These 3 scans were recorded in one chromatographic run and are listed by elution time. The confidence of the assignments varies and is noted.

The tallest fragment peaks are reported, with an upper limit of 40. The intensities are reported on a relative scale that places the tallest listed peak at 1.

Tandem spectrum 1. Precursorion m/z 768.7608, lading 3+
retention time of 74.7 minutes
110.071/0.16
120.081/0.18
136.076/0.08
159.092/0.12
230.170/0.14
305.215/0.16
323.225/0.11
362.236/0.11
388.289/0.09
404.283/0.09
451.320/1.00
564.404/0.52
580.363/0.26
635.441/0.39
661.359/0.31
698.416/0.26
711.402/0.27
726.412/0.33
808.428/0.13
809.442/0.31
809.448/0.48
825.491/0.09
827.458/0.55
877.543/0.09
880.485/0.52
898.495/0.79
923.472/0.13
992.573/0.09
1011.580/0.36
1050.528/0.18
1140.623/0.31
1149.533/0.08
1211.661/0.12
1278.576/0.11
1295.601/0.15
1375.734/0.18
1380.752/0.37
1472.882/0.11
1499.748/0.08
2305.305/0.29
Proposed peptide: (tmtpro)-GPD(-h2o)GLTALEATDNQAIK(tmtpro)
Confidence: leaning
Observed mass: 2303.261 Da
Labelled peaks:
m/z 451.320: y1
m/z 564.404: y2
m/z 635.441: y3
m/z 877.543: y5
m/z 992.573: y6
m/z 362.236: b1
m/z 726.412: b5
m/z 827.458: b6
m/z 898.495: b7
m/z 1011.580: b8
m/z 1140.623: b9
m/z 1211.661: b10
m/z 809.448: b6-H2O
m/z 880.485: b7-H2O
m/z 698.416: a5
m/z 305.215: tag ion

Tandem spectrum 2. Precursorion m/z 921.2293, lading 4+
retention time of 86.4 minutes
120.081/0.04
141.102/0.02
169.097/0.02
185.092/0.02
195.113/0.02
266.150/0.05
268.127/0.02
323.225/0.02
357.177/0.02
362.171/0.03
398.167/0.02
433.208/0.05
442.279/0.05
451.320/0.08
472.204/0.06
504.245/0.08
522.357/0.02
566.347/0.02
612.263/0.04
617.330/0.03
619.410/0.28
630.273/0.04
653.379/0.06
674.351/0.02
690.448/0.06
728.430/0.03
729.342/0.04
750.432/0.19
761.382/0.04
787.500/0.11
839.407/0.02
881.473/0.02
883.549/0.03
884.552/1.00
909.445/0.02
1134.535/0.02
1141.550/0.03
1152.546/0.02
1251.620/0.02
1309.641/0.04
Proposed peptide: DVFAALGSPAPATGASGQASELAPSTADSAVPPAPAK(tmtpro)
Confidence: fairly confident
PTMs: a TMTpro tag on K37 | Chemical formula: C155[13C]7H258N40[15N]2O55 | Error: +0.6 ppm | Observed mass: 3680.888 Da
Labelled peaks:
m/z 451.320: y1
m/z 522.357: y2
m/z 619.410: y3
m/z 690.448: y4
m/z 787.500: y5
m/z 884.552: y6
m/z 362.171: b3
m/z 433.208: b4
m/z 504.245: b5
m/z 617.330: b6
m/z 674.351: b7
m/z 761.382: b8
m/z 141.102: int(PA-CO)
m/z 169.097: int(PA)
m/z 185.092: int(SP)
m/z 195.113: int(PP)
m/z 266.150: int(PAP)
m/z 357.177: int(APST)
m/z 472.204: int(PSTAD)
m/z 120.081: immonium F

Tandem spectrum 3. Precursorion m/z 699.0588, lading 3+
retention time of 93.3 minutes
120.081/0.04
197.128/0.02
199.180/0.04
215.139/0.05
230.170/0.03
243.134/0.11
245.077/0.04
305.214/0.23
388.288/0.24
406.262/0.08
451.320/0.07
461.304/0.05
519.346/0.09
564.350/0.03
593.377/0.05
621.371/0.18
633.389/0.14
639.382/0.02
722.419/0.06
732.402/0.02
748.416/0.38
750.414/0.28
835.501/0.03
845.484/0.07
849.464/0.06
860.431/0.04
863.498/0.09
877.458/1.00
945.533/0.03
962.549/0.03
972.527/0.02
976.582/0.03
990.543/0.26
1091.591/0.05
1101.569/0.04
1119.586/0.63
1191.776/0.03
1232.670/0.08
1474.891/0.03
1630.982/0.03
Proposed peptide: unassigned
Observed mass: 2094.155 Da

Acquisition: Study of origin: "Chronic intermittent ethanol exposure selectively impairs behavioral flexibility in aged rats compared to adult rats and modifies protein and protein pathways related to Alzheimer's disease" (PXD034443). In terms of species, the sample is from Rattus norvegicus. Sample conditions: material: hippocampus; time: young adult (8 weeks old at start); tmt mix: ethanol gavage and water gavage rats; fraction: 19. The digest was prepared with trypsin. Recorded on Q Exactive HF.